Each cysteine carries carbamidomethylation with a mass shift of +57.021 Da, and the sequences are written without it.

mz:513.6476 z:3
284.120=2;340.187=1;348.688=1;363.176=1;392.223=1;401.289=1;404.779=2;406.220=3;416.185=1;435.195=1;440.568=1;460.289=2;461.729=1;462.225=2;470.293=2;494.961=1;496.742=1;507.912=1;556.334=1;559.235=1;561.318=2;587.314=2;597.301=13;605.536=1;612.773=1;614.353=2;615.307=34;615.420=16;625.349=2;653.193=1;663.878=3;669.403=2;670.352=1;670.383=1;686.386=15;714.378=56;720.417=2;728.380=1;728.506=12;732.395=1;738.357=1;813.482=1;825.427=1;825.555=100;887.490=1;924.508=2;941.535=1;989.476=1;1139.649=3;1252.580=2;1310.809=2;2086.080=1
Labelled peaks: 401.29 (y3), 615.42 (y4), 728.51 (y5), 825.56 (y6), 615.31 (b5), 714.38 (b6), 406.22 (b7++), 924.51 (b8), 597.30 (b5-H2O), 348.69 (b6-H2O++), 561.32 (b9-NH3++), 587.31 (a5), 686.39 (a6)
Peptide call: LRDETVPLK[hydroxyisobutyryl]IIR - possible, 40%
Neutral mass: 1537.921 Da

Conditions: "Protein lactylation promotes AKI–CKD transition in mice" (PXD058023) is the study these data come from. Organism of origin: Mus musculus. Sample details: material: kidney. The enzyme used for digestion was trypsin. Measurements were performed with timsTOF Pro as the instrument. The software merged each recognised isotope cluster into one peak at charge 1.